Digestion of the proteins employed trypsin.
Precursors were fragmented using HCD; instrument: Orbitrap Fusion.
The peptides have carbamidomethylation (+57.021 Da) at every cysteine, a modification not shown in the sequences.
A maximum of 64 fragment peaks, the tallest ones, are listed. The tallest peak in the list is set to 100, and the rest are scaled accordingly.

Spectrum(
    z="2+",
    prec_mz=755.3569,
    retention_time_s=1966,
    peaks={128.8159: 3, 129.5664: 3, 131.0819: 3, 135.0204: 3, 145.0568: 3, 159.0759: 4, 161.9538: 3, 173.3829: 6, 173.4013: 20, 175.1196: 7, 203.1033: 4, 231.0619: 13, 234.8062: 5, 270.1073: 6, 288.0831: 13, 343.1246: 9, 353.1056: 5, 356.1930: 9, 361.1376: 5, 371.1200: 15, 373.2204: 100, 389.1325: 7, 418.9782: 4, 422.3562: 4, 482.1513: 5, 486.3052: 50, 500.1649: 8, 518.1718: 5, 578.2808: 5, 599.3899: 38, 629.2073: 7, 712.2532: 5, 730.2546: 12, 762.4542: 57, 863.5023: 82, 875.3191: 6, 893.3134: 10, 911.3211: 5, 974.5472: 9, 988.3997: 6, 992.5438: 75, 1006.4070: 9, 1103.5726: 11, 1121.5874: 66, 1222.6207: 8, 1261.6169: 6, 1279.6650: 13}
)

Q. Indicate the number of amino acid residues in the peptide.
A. Residue count: 13.

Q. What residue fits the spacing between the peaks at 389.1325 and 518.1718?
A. Spacing 129.0393 -> glutamate (E), residue mass 129.0426.

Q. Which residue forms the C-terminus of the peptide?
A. It is arginine (R).

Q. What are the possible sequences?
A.
1. DDGTEETYLLPTR (0.99)

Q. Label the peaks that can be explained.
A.
131.0819	int. GT-CO
159.0759	int. GT
175.1196	y(1)
231.0619	b(2)
288.0831	b(3)
356.1930	y(3)-NH3
361.1376	a(4)
371.1200	b(4)-H2O
373.2204	y(3)
389.1325	b(4)
486.3052	y(4)
500.1649	b(5)-H2O
518.1718	b(5)
599.3899	y(5)
629.2073	b(6)-H2O
730.2546	b(7)-H2O
762.4542	y(6)
863.5023	y(7)
893.3134	b(8)-H2O
911.3211	b(8)
992.5438	y(8)
1006.4070	b(9)-H2O
1103.5726	y(9)-H2O
1121.5874	y(9)
1279.6650	y(11)

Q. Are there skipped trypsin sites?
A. No site was missed.

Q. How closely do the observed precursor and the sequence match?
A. m/z (calc) = 755.3570; error = -0.1 ppm.

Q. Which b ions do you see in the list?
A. b2, b3, b4, b5 and b8.

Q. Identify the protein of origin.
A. DNA-directed RNA polymerase subunit beta' (rpoC, A0A0D8FX28), residues 1063 to 1075.